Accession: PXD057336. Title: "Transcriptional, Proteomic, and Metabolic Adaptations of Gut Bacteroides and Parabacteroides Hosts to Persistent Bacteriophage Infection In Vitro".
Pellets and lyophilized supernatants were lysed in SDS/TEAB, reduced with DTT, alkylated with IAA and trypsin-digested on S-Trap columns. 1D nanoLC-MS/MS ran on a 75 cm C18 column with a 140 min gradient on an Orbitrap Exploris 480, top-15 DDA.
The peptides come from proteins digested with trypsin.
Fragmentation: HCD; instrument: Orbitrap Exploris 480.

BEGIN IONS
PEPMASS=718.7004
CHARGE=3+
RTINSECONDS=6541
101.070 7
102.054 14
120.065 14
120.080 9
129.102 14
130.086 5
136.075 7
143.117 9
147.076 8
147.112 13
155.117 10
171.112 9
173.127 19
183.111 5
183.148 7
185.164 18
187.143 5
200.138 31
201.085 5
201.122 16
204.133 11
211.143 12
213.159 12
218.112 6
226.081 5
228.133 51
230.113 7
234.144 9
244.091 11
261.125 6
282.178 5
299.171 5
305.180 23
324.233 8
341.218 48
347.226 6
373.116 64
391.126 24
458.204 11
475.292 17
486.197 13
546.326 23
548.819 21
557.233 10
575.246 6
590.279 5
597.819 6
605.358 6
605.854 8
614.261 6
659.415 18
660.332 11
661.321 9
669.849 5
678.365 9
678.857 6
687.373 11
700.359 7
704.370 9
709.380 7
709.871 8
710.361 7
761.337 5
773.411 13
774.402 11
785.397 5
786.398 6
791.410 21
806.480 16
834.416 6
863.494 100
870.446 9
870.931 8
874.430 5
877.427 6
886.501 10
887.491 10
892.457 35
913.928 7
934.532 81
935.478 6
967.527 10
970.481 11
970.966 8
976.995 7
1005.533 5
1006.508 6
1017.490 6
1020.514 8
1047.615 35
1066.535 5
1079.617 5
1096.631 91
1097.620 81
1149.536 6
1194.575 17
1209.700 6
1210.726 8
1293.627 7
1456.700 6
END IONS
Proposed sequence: IGLTYEAEASNLTSDEIISK
Certainty: 90%
Mods: none
Formula: C93H152N22O36
Precursor error: +2.5 ppm
Bond coverage: 9 of 19
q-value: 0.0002
Precursor neutral mass: 2153.079 Da
Order taken from the database: I1-G2, L3-E8, A9-N11, D15-I17
Annotated peaks:
102.054  Imm-E
129.102  y1-18
130.086  y1-17
136.075  Imm-Y
143.117  a2
147.112  y1
171.112  b2
234.144  y2
347.226  y3
704.370  y6
791.410  y7
877.427  b8
892.457  y8
1005.533  y9
1017.490  b10-18
1149.536  b11
Probable second peptide in the scan: ENM(+15.99)LAGFIAGITGK [z=2] - y2 204.133, b2 244.091, y3 305.180, b3 391.126, y6 546.326, b5 575.246, y9 863.494, y10 934.532, y11 1047.615